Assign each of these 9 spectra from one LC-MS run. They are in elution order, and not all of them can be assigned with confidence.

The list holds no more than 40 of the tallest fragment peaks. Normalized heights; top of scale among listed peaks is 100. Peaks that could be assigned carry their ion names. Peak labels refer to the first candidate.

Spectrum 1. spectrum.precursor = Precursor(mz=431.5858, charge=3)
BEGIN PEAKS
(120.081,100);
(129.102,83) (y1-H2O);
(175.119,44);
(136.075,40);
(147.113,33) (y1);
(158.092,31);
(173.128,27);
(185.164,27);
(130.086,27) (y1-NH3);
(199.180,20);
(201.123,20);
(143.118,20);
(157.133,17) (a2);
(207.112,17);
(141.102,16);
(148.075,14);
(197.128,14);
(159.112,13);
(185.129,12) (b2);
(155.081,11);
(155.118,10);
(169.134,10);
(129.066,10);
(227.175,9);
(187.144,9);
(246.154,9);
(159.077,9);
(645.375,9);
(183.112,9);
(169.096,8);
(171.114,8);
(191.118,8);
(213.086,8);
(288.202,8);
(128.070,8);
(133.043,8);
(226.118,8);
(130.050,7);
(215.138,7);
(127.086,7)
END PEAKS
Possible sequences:
* IASLAATGLHPGGK (0.45)
* EARKYASNLLK (0.25)
* another sequence or form (0.30)

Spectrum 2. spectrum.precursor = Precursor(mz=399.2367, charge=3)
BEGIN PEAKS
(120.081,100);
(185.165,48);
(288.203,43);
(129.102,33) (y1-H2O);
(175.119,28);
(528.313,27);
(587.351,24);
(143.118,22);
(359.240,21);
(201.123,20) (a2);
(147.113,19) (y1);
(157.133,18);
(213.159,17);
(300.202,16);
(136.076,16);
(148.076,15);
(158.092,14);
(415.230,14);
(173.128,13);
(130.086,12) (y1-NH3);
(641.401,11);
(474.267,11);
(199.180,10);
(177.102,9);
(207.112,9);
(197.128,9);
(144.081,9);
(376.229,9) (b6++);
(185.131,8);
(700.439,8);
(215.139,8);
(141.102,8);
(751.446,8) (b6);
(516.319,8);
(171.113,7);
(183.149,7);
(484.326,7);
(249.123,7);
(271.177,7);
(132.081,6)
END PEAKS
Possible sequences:
* EVRRLPEPAK with an M+1 precursor (0.60)
* another sequence or form (0.40)

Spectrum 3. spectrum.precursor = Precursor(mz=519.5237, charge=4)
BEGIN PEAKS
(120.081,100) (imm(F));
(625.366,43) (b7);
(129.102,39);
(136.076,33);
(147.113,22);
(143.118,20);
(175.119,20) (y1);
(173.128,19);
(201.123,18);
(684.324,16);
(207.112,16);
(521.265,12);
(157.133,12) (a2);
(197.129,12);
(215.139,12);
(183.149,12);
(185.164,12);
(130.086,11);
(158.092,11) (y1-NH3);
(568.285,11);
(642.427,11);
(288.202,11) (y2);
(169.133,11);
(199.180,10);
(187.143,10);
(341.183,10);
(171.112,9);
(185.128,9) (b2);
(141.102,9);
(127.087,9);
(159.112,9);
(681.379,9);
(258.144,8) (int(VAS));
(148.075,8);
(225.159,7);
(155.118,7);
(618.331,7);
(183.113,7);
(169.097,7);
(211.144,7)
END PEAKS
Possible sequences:
* ALQAAVASEQPGLFSEWLR with an M+2 precursor (0.35)
* PGSSPITKHGLSSGSSSTKMK with an M+1 precursor (0.15)
* ALQAAVASEQ[Deamidated]PGLFSEWLR with an M+1 precursor (0.10)
* ALQ[Deamidated]AAVASEQPGLFSEWLR with an M+1 precursor (0.05)
* another sequence or form (0.35)

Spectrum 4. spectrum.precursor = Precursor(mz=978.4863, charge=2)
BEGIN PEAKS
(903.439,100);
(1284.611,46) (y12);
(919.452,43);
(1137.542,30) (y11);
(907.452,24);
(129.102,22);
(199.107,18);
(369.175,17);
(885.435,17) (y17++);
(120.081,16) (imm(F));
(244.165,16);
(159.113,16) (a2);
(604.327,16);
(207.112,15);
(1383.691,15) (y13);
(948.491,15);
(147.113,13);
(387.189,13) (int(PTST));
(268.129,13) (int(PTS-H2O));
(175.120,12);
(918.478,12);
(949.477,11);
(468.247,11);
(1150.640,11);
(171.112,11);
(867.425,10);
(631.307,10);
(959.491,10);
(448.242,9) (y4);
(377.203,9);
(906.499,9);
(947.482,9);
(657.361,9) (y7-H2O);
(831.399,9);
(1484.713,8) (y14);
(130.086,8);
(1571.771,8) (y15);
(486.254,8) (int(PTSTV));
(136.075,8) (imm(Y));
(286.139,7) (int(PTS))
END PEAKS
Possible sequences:
* SVPTSTVFYPSDGVATEKA (0.90)

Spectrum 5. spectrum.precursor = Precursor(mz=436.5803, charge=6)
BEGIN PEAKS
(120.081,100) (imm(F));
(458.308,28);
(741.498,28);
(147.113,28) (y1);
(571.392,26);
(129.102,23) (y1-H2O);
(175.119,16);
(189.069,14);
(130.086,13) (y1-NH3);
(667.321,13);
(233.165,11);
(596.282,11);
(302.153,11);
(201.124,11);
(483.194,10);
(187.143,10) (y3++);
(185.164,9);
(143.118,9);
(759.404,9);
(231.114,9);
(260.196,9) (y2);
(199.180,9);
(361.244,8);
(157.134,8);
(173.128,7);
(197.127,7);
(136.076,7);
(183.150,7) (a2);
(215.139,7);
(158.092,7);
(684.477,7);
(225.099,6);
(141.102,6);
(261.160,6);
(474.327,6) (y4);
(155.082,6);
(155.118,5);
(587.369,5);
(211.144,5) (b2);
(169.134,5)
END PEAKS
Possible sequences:
* IPIEDKDLINTANWRVNFTILK with an M+1 precursor (0.30)
* SIVTDLVSQMDPHGRRTIFVLTK with an M+1 precursor (0.10)
* another sequence or form (0.60)

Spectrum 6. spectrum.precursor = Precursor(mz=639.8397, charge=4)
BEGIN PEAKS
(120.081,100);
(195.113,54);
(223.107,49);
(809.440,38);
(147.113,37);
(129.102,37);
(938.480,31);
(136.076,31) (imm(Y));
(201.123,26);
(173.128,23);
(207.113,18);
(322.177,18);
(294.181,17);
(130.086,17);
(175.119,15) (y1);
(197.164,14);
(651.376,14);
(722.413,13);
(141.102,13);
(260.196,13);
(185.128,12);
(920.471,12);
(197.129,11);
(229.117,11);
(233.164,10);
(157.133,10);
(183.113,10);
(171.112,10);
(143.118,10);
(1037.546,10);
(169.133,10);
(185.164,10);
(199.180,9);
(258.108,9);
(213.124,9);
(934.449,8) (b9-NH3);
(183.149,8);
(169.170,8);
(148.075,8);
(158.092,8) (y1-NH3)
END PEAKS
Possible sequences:
* EPKVVN[Deamidated]GPEILNKYVGESEANIR (0.40)
* LFFTSTLRNHHSRVYFMTLGK with an M+1 precursor (0.05)
* EPKVVNGPEILN[Deamidated]KYVGESEANIR (0.05)
* another sequence or form (0.50)

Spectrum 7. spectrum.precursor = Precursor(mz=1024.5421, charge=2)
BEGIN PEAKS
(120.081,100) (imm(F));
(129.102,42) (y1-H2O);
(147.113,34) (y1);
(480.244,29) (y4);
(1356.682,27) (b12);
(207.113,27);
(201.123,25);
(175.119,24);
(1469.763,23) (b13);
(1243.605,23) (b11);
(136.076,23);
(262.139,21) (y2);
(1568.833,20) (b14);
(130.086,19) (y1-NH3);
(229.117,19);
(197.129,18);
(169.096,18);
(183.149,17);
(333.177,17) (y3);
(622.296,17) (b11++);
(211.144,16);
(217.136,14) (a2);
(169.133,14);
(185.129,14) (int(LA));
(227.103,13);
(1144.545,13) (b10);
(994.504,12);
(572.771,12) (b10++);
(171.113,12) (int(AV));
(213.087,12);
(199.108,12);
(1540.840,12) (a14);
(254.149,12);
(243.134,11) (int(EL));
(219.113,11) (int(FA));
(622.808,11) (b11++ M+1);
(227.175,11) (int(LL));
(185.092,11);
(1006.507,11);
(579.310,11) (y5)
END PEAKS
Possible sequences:
* MLAEDELRDAVLLVFAN[Deamidated]K (0.90)

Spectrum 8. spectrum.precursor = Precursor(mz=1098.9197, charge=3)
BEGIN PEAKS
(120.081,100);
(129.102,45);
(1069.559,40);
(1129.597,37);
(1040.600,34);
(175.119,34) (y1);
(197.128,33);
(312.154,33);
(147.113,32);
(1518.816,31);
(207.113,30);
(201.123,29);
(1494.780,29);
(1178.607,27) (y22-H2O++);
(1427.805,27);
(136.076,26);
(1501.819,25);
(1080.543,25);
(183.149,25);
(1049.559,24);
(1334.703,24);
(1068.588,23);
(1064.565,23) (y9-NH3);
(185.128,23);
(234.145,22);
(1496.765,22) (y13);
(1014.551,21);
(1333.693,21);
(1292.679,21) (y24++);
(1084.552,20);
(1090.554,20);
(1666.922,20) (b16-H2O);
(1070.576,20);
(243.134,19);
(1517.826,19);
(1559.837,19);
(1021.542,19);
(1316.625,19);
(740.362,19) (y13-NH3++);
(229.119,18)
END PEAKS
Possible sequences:
* EEPPKELPAAEPVLSPLEGTKMTVNNLHPR with an M+1 precursor (0.30)
* LQM[Oxidation]IEVPVLSDDSVPIGMLGGDYYRKLLR with an M+1 precursor (0.25)
* METLVHLVLSQDHTIRQQVQRLHELDR (0.15)
* another sequence or form (0.30)

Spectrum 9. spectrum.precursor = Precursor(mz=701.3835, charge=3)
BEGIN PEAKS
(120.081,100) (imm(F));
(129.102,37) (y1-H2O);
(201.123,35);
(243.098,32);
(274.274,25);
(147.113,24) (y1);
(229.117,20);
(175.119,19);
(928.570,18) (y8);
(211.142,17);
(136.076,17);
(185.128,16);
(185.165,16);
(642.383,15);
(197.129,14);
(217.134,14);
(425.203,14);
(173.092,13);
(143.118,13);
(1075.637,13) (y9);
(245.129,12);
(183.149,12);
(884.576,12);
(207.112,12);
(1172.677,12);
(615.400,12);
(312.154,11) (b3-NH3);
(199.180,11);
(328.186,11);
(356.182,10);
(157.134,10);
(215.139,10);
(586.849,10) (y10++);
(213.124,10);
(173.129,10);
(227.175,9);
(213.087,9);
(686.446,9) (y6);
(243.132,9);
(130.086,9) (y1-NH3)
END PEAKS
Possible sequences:
* SQLNEKETPFELIEALLK (0.85)
* another sequence or form (0.15)

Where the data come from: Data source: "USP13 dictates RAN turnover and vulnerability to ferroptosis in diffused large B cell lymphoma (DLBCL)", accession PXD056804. Organism of origin: Homo sapiens. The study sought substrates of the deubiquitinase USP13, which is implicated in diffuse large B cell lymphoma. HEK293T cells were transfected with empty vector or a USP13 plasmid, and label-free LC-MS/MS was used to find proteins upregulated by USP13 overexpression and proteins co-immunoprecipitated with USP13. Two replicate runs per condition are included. HEK293T lysates or USP13 co-IP beads were reduced (DTT), alkylated (IAM), trypsin digested and desalted. Label-free nanoLC (Easy-nLC1200, C18, 66 min gradient) on a Q Exactive with HCD, MaxQuant search. Enzyme: trypsin. Acquired on Q Exactive with HCD.